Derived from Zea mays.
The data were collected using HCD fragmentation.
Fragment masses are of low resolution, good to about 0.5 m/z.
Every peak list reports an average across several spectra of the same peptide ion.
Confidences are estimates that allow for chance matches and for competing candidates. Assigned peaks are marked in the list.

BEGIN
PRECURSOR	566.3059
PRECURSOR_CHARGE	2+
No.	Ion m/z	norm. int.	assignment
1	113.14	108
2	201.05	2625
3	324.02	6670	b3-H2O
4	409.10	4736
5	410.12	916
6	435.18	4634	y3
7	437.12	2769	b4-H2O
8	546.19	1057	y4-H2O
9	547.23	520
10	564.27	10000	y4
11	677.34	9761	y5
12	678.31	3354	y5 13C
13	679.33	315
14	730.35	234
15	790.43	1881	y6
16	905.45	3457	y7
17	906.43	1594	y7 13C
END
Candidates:
1. EPDLLELFR, probability 0.99
Formula: C52H82N12O16
Theoretical neutral mass: 1130.5972 Da
Share of listed intensity explained: 83%
Bond coverage: 5 of 8